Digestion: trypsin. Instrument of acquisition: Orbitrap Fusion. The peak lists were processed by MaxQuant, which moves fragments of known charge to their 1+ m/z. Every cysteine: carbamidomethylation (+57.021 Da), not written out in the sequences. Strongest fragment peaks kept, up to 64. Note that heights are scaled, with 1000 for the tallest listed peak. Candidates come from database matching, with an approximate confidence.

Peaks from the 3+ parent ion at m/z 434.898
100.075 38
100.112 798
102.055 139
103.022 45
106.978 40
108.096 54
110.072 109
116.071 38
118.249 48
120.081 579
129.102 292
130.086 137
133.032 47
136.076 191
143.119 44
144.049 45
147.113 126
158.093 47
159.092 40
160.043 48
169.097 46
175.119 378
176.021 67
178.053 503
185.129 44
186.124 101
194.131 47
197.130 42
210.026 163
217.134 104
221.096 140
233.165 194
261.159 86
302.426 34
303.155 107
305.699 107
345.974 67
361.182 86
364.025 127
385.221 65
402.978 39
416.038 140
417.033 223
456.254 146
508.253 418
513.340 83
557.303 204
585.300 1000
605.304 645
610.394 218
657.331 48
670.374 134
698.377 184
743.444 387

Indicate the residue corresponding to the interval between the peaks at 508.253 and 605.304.
Spacing 97.051 -> proline (P), residue mass 97.053.

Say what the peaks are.
y1+ 175.119; y3+ 361.182; y4+ 508.253; y5+ 605.304; y5++ 303.155; b3+ 385.221; b4+ 456.254; b5+ 585.300; b6+ 698.377; y1-NH3+ 158.093; b2-NH3++ 120.081; a5+ 557.303; immonium E 102.055

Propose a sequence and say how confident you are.
RVEAELPFADR, 99%

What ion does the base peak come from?
What appears at m/z 585.300 is b5+, namely the first 5 residues (RVEAE), charge 1+.

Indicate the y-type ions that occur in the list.
y1, y3, y4 and y5.

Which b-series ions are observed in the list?
b3, b4, b5 and b6.

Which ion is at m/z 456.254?
The ion observed at m/z 456.254 is b4+. It represents the first 4 residues (RVEA), charge 1+.